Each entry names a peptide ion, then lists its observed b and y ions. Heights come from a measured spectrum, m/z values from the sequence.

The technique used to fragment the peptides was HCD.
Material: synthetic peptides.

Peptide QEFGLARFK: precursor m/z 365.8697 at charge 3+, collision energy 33
147.113 356 y1
258.108 16 b2
261.163 84 y4++
294.181 75 y2
317.705 132 y5++
346.216 214 y6++
401.714 23 b7++
419.750 68 y7++
450.282 135 y3
475.248 52 b8++
521.319 999 y4
634.404 186 y5
691.425 639 y6
838.493 21 y7

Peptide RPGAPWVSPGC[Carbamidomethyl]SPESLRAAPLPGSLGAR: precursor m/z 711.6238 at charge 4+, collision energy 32
175.119 41 y1
240.140 33 b5++
246.156 4 y2
254.161 21 b2
303.178 24 y3
329.188 180 y7++
333.180 76 b6++
382.220 154 b4
382.714 86 b7++
416.262 14 y4
426.230 187 b8++
434.256 10 y9++
474.756 11 b9++
479.272 32 b5
503.294 27 y5
531.302 19 y16+++
560.313 71 y17+++
560.315 71 y6
583.282 11 b11++
612.305 24 b17+++
613.656 6 y18+++
626.798 9 b12++
639.886 9 y13++
657.368 252 y7
665.014 477 y20+++
665.352 999 b6
683.402 77 y14++
694.025 101 y21+++
747.923 30 y15++
764.420 277 b7
770.452 11 y8
796.449 498 y16++
839.965 253 y17++
851.452 395 b8
867.505 74 y9
919.981 136 y18++
938.542 11 y10
948.491 292 y19++
948.505 292 b9
953.473 12 b18++
988.992 58 b19++
997.018 578 y20++
1005.526 19 b10
1009.579 15 y11
1040.534 212 y21++
1090.068 22 y22++
1094.060 30 b21++
1165.557 10 b11
1252.589 13 b12

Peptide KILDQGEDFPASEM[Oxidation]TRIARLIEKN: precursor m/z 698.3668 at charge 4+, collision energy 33
133.061 362 y1
242.186 121 b2
261.156 50 y2
299.682 24 b5++
328.192 21 b6++
355.270 212 b3
390.198 14 y3
392.714 22 b7++
450.227 47 b8++
470.297 186 b4
582.317 726 y15+++
598.356 69 b5
616.366 8 y5
631.340 67 y16+++
655.377 91 b6
669.682 9 y17+++
680.890 12 y11++
745.411 39 y12++
763.395 12 b20+++
784.420 147 b7
788.927 215 y13++
824.446 332 y14++
872.972 999 y15++
886.802 35 b23+++
899.447 596 b8
946.507 85 y16++
974.478 15 b17++
1004.020 62 y17++
1046.515 133 b9
1068.541 15 y18++
1097.052 36 y19++

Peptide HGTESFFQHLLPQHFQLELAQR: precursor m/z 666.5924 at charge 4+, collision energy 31
175.119 372 y1
195.088 317 b2
374.215 182 y3
487.299 185 y4
536.236 589 b9++
553.939 328 b14+++
571.309 336 y9++
577.321 203 y14+++
592.778 553 b10++
602.962 135 b15+++
616.341 389 y5
635.339 186 y10++
645.648 445 b16+++
649.320 727 b11++
659.278 272 b6
683.343 205 b17+++
683.865 980 y11++
718.053 139 y17+++
726.357 207 b18+++
740.407 999 y12++
747.064 188 y18+++
761.875 501 b13++
796.949 391 y13++
806.347 169 b7
823.761 165 y20+++
830.405 401 b14++
830.417 401 b21+++
842.768 177 y21+++
857.484 755 y7
865.478 483 y14++
934.405 459 b8
1004.552 381 y8
1366.723 120 y11

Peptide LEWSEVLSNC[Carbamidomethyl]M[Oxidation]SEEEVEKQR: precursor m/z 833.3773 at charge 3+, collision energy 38
175.119 589 y1
216.140 66 y3++
243.134 943 b2
303.178 585 y2
431.272 871 y3
516.245 137 b4
560.315 901 y4
645.288 47 b5
659.383 718 y5
720.808 238 y11++
777.830 146 y12++
788.426 632 y6
821.346 265 y13++
877.888 288 y14++
917.469 814 y7
927.422 73 y15++
1046.511 528 y8
1133.543 999 y9
1280.579 180 y10

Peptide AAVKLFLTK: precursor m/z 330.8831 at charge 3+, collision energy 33
143.081 274 b2
147.113 551 y1
242.150 15 b3
248.160 999 y2
361.245 475 y3
370.245 22 b4
375.250 168 y6++
424.784 26 y7++
483.329 61 b5
508.313 493 y4
621.397 696 y5
630.397 21 b6
749.492 426 y6
848.560 15 y7

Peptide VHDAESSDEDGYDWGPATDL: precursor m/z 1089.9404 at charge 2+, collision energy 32
132.102 44 y1
237.135 423 b2
247.129 170 y2
348.177 289 y3
352.162 300 b3
419.214 42 y4
423.199 206 b4
516.266 999 y5
552.241 460 b5
573.288 662 y6
639.273 165 b6
710.760 26 b13++
726.305 79 b7
759.367 162 y7
832.311 70 b15++
841.332 307 b8
880.837 64 b16++
970.375 207 b9
1085.402 321 b10
1142.423 183 b11
1305.487 272 b12
1420.514 669 b13
1606.593 284 b14
1663.614 286 b15
1831.704 28 b17

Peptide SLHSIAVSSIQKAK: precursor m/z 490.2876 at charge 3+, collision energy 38
147.113 360 y1
201.123 300 b2
218.150 247 y2
294.197 88 y5++
337.713 73 y6++
338.182 550 b3
346.245 446 y3
381.229 109 y7++
425.214 554 b4
474.303 454 y4
538.298 313 b5
587.388 296 y5
609.336 999 b6
626.356 27 b12++
674.420 409 y6
708.404 200 b7
761.452 810 y7
795.436 30 b8
860.520 97 y8
931.557 57 y9
1131.673 31 y11

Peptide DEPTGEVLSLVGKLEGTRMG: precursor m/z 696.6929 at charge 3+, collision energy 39
245.077 306 b2
261.129 13 y5++
363.181 41 y3
446.239 72 y8++
464.229 32 y4
474.750 126 y9++
521.250 485 y5
524.284 99 y10++
580.826 65 y11++
624.342 199 y12++
650.293 451 y6
680.884 211 y13++
730.419 142 y14++
763.377 608 y7
794.940 35 y15++
823.451 199 y16++
873.975 198 y17++
891.472 177 y8
922.501 82 y18++
948.493 999 y9
1047.562 482 y10
1160.646 190 y11
1247.678 412 y12
1360.762 140 y13

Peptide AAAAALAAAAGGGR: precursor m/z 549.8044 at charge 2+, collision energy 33
143.081 217 b2
175.119 136 y1
214.119 472 b3
285.156 410 b4
289.162 41 y3
346.183 199 y4
356.193 376 b5
417.220 215 y5
469.277 203 b6
488.258 342 y6
540.314 118 b7
559.295 599 y7
611.351 84 b8
630.332 999 y8
743.416 616 y9
814.453 411 y10
885.490 170 y11
956.527 59 y12

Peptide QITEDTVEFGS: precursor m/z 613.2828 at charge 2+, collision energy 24
106.050 73 y1
163.071 400 y2
242.150 227 b2
310.140 495 y3
439.182 53 y4
688.315 281 b6
787.383 243 b7
916.426 999 b8
1063.494 78 b9

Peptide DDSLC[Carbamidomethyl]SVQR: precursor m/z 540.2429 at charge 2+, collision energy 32
175.119 131 y1
231.061 256 b2
303.178 87 y2
318.093 237 b3
325.158 67 y5++
402.246 80 y3
489.278 361 y4
649.309 999 y5
762.393 200 y6
849.425 276 y7